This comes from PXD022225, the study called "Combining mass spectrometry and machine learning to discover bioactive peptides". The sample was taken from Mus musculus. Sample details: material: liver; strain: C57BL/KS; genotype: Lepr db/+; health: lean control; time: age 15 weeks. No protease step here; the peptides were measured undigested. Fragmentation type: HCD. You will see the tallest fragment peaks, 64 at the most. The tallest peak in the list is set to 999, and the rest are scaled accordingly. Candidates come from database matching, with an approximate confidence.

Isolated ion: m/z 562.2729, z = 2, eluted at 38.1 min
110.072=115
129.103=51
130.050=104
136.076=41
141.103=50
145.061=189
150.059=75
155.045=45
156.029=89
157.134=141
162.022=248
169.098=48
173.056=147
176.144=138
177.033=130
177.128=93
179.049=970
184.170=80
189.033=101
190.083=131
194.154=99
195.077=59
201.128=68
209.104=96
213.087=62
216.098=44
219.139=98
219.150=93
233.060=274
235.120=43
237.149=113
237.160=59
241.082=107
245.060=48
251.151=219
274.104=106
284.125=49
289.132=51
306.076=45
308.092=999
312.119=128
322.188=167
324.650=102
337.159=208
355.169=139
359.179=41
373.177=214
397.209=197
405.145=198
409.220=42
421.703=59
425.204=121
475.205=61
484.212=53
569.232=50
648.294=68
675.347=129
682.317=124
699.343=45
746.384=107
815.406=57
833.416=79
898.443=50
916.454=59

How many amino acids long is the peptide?
Residues: 11.

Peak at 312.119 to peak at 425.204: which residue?
Gap of 113.085 observed, consistent with residue mass 113.084 for leucine or isoleucine (L/I).

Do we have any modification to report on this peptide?
The answer is yes: cyclisation to pyroglutamate on the N-terminus.

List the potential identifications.
(-17.03)-QEAILHASTNG (99%)

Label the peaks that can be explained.
190.083 → y2 +NG
699.343 → y7
241.082 → b2 +(-17.03)-QE
312.119 → b3 +A
425.204 → b4 +I
675.347 → b6 +LH
746.384 → b7 +A
833.416 → b8 +S
173.056 → y2-NH3
274.104 → y3-NH3
569.232 → y6-NH3
682.317 → y7-NH3
815.406 → b8-H2O
916.454 → b9-H2O
213.087 → a2
284.125 → a3
397.209 → a4
110.072 → Imm-H